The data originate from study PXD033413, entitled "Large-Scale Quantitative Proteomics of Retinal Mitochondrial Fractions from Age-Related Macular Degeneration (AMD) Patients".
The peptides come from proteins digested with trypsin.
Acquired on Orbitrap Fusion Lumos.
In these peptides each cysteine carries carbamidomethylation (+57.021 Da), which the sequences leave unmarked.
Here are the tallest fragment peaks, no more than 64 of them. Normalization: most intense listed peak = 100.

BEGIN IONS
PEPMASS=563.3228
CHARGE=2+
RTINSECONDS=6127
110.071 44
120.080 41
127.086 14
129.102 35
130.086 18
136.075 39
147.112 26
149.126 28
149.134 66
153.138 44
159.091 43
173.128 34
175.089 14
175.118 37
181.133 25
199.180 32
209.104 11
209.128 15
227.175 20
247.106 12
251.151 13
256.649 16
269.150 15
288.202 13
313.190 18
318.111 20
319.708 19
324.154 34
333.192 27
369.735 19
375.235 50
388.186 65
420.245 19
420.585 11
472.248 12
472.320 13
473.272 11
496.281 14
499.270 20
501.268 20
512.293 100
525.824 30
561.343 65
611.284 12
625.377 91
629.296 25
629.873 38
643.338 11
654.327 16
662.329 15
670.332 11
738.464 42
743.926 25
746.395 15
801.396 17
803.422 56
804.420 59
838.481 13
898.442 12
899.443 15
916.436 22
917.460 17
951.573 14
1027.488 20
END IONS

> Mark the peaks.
{"175.118": "y1 +R", "288.202": "y2 +L", "375.235": "y3 +S", "512.293": "y4 +H", "256.649": "y4(2+)", "625.377": "y5 +L", "313.190": "y5(2+)", "738.464": "y6 +L", "369.735": "y6(2+)", "388.186": "b3 +[-17.0265]-QYL", "501.268": "b4 +L", "247.106": "a2", "473.272": "a4", "110.071": "Imm-H", "136.075": "Imm-Y"}

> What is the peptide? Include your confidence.
[-17.0265]-QYLLLHSLR 0.99

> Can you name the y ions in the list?
y1, y2, y3, y4, y5 and y6.